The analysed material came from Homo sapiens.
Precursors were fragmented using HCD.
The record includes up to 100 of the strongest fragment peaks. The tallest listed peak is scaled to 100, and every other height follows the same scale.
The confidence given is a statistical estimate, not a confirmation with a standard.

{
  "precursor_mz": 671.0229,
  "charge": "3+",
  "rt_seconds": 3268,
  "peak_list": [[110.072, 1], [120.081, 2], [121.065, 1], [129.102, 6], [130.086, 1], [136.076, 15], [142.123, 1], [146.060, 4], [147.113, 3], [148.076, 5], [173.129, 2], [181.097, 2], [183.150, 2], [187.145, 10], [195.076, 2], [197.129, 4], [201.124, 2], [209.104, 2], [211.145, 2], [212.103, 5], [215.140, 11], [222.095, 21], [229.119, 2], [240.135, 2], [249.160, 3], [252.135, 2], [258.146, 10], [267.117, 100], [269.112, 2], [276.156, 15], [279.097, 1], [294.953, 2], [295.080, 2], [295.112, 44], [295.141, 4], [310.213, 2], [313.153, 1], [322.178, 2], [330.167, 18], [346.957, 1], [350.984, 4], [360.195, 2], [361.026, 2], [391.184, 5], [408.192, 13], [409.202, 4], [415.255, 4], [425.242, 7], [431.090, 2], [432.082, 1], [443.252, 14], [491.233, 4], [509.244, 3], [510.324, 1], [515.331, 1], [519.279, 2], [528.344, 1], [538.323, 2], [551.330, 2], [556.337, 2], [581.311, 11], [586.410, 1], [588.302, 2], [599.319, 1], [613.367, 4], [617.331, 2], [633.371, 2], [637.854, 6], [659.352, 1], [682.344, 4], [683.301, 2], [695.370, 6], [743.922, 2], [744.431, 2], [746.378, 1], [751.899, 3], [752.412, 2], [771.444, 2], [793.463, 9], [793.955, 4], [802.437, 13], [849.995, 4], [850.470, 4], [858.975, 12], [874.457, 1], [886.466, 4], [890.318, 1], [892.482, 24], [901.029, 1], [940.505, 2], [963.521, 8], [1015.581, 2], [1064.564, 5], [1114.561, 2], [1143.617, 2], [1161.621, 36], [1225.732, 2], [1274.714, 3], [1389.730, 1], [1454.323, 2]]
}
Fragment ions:
147.113: y1 +K
276.156: y2 +E
391.184: y3 +D
519.279: y4 +K
682.344: y5 +Y
892.482: y7 +PL
963.521: y8 +A
1064.564: y9 +T
1161.621: y10 +P
581.311: y10++
1274.714: y11 +L
637.854: y11++
1389.730: y12 +D
695.370: y12++
802.437: y14++ +TL
858.975: y15++ +L
940.505: y16++ +Y
295.112: b2 +MY
408.192: b3 +L
509.244: b4 +T
129.102: y1-H2O
130.086: y1-NH3
258.146: y2-H2O
1143.617: y10-H2O
850.470: y15-NH3++
491.233: b4-H2O
267.117: a2
183.150: int(LP-CO)
187.145: int(LT-CO)
197.129: int(LT-H2O)
201.124: int(LD-CO)
211.145: int(LP)
215.140: int(LT)
229.119: int(LD)
330.167: int(TLD)
443.252: int(LTLD)
617.331: int(PLYKD)
746.378: int(PLYKDE)
136.076: imm(Y)
Possible identities:
1. MYLTLDLPTAPLYKDEK - 0.99
PTMs: none | Formula: C93H147N19O28S | Calculated monoisotopic mass: 2010.0384 Da | Error: +4.2 ppm | Observed mass: 2010.047 Da | Residues the ladder does not order: P11-L12